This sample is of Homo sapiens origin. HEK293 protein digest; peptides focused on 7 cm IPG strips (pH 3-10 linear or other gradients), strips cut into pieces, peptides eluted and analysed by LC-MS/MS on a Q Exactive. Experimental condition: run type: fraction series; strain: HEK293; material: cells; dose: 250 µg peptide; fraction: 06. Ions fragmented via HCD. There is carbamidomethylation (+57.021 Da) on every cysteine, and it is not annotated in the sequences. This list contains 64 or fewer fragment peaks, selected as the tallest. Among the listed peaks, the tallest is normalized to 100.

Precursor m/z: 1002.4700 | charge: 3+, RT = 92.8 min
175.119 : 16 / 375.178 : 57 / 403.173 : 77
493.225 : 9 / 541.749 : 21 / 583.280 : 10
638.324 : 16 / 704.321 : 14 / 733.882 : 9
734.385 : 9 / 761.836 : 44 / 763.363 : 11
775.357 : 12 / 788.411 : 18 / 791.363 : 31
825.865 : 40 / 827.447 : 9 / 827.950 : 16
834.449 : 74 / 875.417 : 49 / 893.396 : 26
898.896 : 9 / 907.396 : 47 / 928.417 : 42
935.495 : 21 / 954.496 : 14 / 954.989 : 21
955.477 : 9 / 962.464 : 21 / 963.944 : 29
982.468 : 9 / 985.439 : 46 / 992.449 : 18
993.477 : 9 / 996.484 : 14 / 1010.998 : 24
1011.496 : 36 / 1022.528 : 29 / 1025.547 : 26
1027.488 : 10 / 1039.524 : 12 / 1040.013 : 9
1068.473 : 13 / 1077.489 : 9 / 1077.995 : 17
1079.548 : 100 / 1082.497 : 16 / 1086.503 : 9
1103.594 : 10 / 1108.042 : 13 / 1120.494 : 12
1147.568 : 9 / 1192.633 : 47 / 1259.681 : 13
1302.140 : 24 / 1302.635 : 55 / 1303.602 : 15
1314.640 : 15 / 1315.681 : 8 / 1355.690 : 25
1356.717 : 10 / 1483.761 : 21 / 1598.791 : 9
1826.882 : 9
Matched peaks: 175.119 [y1] | 375.178 [a4] | 403.173 [b4] | 493.225 [b10 2+] | 541.749 [b11 2+] | 638.324 [y6] | 704.321 [b14 2+] | 761.836 [b15 2+] | 763.363 [a8] | 791.363 [b8] | 825.865 [b16 2+] | 834.449 [y8] | 898.896 [b17-NH3 2+] | 907.396 [b17 2+] | 928.417 [b9] | 935.495 [y9] | 962.464 [y18 2+] | 963.944 [b18 2+] | 985.439 [b10] | 992.449 [b19 2+] | 996.484 [precursor-H2O 3+] | 1010.998 [y19 2+] | 1011.496 [y19 2+ 13C] | 1022.528 [y10] | 1077.489 [b21-H2O 2+] | 1077.995 [b21-H2O 2+ 13C] | 1079.548 [y11] | 1082.497 [b11] | 1086.503 [b21 2+] | 1108.042 [y21 2+] | 1192.633 [y12] | 1302.140 [y25 2+] | 1302.635 [y25 2+ 13C] | 1355.690 [y13] | 1483.761 [y14] | 1598.791 [y15] | 1826.882 [y17]
Assignment: [-17.0265]-QGPHPPGHHGPPPMDQYLGSTPVGSGVYR
Est. probability: 99%
Elemental formula: C134H193N39O39S | Theoretical neutral mass: 3004.4039 Da | Precursor error: -5.2 ppm | Intensity explained: 74% | From protein: Splicing factor 1 (SF1, Q15637) | Position in protein: 434-462 | Species: Homo sapiens | Residues the ladder does not order: Q1-H4, P5-H8, P13-M14, P22-V23, G24-Y28